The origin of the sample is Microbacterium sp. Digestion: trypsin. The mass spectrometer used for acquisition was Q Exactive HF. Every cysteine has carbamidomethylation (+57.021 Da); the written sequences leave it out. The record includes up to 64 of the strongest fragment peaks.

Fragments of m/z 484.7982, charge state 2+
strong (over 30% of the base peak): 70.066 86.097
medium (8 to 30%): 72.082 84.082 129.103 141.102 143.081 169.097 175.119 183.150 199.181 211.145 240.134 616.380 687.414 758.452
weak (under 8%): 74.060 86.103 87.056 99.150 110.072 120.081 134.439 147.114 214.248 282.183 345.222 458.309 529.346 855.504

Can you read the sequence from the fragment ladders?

The precursor appears at m/z 484.7982 with charge 2+; its neutral mass is 967.582 Da.

Start at 19.018 (water plus a proton) and follow the y series from the C-terminus:
y1 175.119: +156.101 = R
y3 345.222: +170.103 = a gap, perhaps A + V, or G + L/I
y4 458.309: +113.087 = L/I
y5 529.346: +71.037 = A
y6 616.380: +87.034 = S
y7 687.414: +71.034 = A
y8 758.452: +71.038 = A
y9 855.504: +97.052 = P
How far from the last y ion to MH+? 113.09 = L/I

We read the b series from the N-terminus, starting from a proton (1.007):
b2 211.145: +210.138 = a gap, perhaps L/I + P
b3 282.183: +71.038 = A

Combined: LPAASAL<170.103>R. These steps give only the mass of each gap. L stands for leucine or isoleucine, which have the same mass.

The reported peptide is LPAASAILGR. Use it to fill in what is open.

170.103 = LG (calculated 170.106)
The peptide's calculated mass is 967.581 Da.

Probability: 99%
Ion assignments:
* 70.066 = Imm-P
* 86.097 = Imm-L/I
* 141.102 = int. PA-CO
* 143.081 = int. AA
* 169.097 = int. PA
* 175.119 = y1
* 183.150 = a2
* 211.145 = b2
* 240.134 = int. PAA
* 282.183 = b3
* 345.222 = y3
* 458.309 = y4
* 529.346 = y5
* 616.380 = y6
* 687.414 = y7
* 758.452 = y8
* 855.504 = y9